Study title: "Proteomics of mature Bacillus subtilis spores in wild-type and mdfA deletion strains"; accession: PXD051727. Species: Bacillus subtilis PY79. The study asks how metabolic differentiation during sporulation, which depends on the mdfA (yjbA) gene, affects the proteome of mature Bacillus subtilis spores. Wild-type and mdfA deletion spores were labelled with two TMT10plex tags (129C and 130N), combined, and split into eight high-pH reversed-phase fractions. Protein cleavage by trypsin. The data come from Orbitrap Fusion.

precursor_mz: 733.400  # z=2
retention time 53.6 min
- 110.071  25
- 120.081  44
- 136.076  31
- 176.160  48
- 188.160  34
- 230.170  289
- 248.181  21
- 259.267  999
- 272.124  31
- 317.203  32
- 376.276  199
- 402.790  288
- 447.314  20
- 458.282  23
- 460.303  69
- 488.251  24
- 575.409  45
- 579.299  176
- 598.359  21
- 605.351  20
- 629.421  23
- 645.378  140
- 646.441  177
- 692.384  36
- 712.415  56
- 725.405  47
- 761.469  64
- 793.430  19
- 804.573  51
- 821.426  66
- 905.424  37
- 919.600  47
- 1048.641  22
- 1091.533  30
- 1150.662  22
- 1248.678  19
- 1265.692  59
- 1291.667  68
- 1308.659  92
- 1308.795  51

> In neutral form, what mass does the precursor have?
Evaluating 2 × (m/z − 1.00728) gives 1464.785 Da.

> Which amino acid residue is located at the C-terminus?
It is lysine (K).

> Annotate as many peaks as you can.
376.276 y_1 | 645.378 y_4 | 317.203 b_1 | 579.299 b_3 | 692.384 b_4 | 821.426 b_5 | 793.430 a_5 | 120.081 immonium F | 230.170 intact tag

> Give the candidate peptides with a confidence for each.
(tmt)-SFDIEPGDK(tmt)
Estimated confidence: confident, 99%

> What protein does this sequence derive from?
Protein phosphatase PrpC (prpC, O34779), residues 181 to 189.

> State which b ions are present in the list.
b1, b3, b4 and b5.

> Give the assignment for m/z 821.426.
The ion b_5 accounts for m/z 821.426: the first 5 residues (SFDIE), charge 1+.